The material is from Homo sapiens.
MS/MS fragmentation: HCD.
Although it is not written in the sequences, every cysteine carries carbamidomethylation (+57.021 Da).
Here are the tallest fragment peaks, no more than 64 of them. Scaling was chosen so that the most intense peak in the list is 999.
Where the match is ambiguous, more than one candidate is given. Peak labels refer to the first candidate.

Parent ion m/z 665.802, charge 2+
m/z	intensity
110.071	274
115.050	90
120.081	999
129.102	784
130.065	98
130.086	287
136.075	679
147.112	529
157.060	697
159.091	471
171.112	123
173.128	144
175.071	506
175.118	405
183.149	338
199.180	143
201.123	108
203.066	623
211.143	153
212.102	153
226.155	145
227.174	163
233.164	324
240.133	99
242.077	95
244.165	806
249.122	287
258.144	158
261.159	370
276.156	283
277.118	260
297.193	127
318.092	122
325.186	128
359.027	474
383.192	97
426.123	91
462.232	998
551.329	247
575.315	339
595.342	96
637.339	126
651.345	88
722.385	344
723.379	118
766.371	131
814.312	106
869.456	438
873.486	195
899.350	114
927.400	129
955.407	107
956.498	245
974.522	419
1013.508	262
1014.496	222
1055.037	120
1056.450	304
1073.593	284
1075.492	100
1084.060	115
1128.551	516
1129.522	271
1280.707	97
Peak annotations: y1 +K at 147.112, y2 +E at 276.156, y3 +W at 462.232, y4 +I at 575.315, y5 +F at 722.385, y6 +F at 869.456, y7 +S at 956.498, y8 +G at 1013.508, y9 +D at 1128.551, b2 +SD at 203.066, b3 +D at 318.092, y1-H2O at 129.102, y1-NH3 at 130.086, y2-H2O at 258.144, a2 at 175.071, imm F at 120.081, imm W at 159.091
Best match: SDDGSFFIWEK
Certainty: 99%
Formula: C62H83N13O20
Matched intensity: 44%
Protein match: WD and tetratricopeptide repeats protein 1 (WDTC1, Q8N5D0)
Protein positions: 557-567
Neutral mass: 1329.589 Da
Residues whose order the peaks leave open: S1-D2